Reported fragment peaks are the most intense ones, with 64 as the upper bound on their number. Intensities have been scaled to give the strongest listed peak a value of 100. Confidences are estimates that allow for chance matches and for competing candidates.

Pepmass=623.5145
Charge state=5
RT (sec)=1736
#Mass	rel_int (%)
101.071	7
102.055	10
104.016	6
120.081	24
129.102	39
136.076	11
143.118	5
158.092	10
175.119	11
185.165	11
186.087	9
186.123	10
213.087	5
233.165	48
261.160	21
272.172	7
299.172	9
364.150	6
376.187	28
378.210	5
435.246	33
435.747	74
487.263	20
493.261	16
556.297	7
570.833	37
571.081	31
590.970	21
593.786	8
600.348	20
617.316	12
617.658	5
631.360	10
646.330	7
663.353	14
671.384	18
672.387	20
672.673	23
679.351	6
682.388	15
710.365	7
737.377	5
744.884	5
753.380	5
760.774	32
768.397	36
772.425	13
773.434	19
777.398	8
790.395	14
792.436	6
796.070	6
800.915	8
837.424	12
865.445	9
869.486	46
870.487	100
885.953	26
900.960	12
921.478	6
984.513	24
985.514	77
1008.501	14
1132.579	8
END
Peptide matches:
#1 NALAQTEQEISQAESHDARVNYNLQKR [fairly high]
Molecular formula: C129H209N43O47 | Theoretical neutral mass: 3112.5286 Da | Intensity explained: 14% | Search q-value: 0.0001 | Source protein: Lipoprotein (Amuc_1486, B2UL35) | Location: 56-82 | Protein's organism: Akkermansia muciniphila | Neutral mass: 3112.536 Da | Order not shown by the fragments: N1-A2, A4-E7, S11-Q12, S15-D17, A18-K26
Assigned peaks: 175.119 (y1), 631.360 (y10^2), 800.915 (y13^2), 865.445 (y14^2), 900.960 (y15^2), 1008.501 (y17^2), 672.673 (y17^3), 710.365 (y18^3), 753.380 (y19^3), 796.070 (y20^3), 186.087 (b2), 299.172 (b3), 158.092 (a2), 101.071 (imm(Q)), 102.055 (imm(E)), 136.076 (imm(Y))
Likely also present: LFDPTAITNPR (2+, m/z 622.84): 261.160 (b2), 272.172 (y2), 376.187 (b3), 487.263 (y4), 600.348 (y5), 671.384 (y6), 869.486 (y8), 984.513 (y9)

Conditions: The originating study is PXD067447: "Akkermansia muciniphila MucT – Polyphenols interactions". The sample derives from Akkermansia muciniphila ATCC BAA-835. Experimental condition: strain: MucT (ATCC BAA-835); material: cells; medium: basal medium; treatment: vehicle control; time: 12 h. The proteins had been digested by trypsin. How were the spectra acquired? On Orbitrap Exploris 480, using HCD.